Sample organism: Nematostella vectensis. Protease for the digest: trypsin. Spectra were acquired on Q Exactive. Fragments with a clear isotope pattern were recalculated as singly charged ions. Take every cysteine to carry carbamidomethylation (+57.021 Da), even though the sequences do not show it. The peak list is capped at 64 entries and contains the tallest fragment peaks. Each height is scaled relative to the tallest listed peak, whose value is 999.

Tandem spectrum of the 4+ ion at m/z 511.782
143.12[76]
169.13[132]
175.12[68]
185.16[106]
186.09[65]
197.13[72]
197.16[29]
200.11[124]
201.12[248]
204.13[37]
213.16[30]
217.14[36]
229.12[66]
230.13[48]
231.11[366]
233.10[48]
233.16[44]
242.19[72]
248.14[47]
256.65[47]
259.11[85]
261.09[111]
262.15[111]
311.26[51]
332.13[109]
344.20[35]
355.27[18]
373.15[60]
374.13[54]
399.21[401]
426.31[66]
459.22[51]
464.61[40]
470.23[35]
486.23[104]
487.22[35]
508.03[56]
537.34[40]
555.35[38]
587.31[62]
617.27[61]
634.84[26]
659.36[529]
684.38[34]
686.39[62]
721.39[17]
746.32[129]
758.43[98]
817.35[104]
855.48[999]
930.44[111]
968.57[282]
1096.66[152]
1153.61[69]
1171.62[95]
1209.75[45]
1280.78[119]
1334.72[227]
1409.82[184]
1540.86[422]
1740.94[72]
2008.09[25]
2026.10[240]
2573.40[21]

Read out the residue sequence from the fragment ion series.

The precursor appears at m/z 511.782 with charge 4+; its neutral mass is 2043.099 Da.

The y ladder begins at 19.018 (water plus a proton) and is read from the C-terminus:
y1 175.12: +156.10 = R
y2 262.15: +87.03 = S
y3 399.21: +137.06 = H
y5 659.36: +260.15 = possibly F + L/I (order not shown)
y6 758.43: +99.07 = V
y7 855.48: +97.05 = P
y8 968.57: +113.09 = L/I
y9 1096.66: +128.09 = K
y10 1209.75: +113.09 = L/I
y11 1280.78: +71.03 = A
y12 1409.82: +129.04 = E
y13 1540.86: +131.04 = M
MH+ exceeds the last y ion by 503.25, corresponding to residues left unassigned

These singly charged ions give only part of the sequence: <503.25>MEALKLPV<260.15>HSR. L is written for L/I.

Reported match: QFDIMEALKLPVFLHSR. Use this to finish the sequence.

503.25 = QFDI (calculated 503.238)
260.15 = FL (calculated 260.152)
The whole peptide comes to 2043.098 Da, against 2043.099 measured.

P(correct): 0.99
Annotated peaks: 169.13 int PV-CO; 175.12 y1; 197.13 int PV; 200.11 y3 2+; 201.12 int DI-CO; 229.12 int DI; 233.10 int ME-CO; 242.19 int LK; 248.14 a2; 256.65 y4 2+; 259.11 b2-NH3; 261.09 int ME; 262.15 y2; 332.13 int MEA; 344.20 int PVF; 355.27 int LKL; 373.15 b3-H2O; 374.13 b3-NH3; 399.21 y3; 426.31 int ALKL; 486.23 b4-H2O; 617.27 b5-H2O; 634.84 b11-H2O 2+; 659.36 y5; 684.38 b12-H2O 2+; 746.32 b6-H2O; 758.43 y6; 817.35 b7-H2O; 855.48 y7; 930.44 b8-H2O; 968.57 y8; 1096.66 y9; 1171.62 b10-H2O; 1209.75 y10; 1280.78 y11; 1409.82 y12; 1540.86 y13